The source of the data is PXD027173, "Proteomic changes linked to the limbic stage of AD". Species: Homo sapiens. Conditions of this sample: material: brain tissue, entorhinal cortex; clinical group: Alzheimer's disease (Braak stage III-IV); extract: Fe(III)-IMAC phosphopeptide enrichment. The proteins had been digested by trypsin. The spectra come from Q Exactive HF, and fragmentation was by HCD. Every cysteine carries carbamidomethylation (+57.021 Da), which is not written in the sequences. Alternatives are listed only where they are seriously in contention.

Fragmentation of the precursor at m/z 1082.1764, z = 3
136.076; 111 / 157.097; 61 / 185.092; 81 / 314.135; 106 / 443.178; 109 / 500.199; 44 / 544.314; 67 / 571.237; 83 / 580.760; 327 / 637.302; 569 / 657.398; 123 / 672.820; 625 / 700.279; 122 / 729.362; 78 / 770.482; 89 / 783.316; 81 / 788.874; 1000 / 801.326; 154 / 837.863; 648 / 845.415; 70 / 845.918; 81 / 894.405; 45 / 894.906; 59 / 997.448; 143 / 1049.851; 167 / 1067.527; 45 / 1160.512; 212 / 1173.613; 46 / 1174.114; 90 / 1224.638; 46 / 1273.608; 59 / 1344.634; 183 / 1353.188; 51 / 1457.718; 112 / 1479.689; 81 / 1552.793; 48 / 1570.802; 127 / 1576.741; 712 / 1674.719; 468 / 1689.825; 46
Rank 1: PSEEGAETPVYLALLPPDAEGPHGQFVS(+79.97)EK 0.55; or SPEEGAETPVYLALLPPDAEGPHGQFVS(+79.97)EK 0.20
The order of two neighbouring residues is in doubt.
Neutral mass: 3243.507 Da
Interpreted peaks (top candidate):
- immonium Y, 136.076
- a2+, 157.097
- b2+, 185.092
- b3+, 314.135
- b4+, 443.178
- b5+, 500.199
- PVYLA internal, 544.314
- b6+, 571.237
- PVYLAL internal, 657.398
- b7+, 700.279
- b8-H2O+, 783.316
- y15-H3PO4++, 788.874
- b8+, 801.326
- y15++, 837.863
- y16-H3PO4++, 845.415
- y16-H3PO4++ isotope, 845.918
- y16++, 894.405
- y16++ isotope, 894.906
- b10+, 997.448
- y10-H3PO4+, 1067.527
- b11+, 1160.512
- y22-H3PO4++, 1173.613
- y22-H3PO4++ isotope, 1174.114
- b12+, 1273.608
- b13+, 1344.634
- b14+, 1457.718
- y14-H3PO4+, 1479.689
- b15-H2O+, 1552.793
- b15+, 1570.802
- y15-H3PO4+, 1576.741
- y15+, 1674.719
- y16-H3PO4+, 1689.825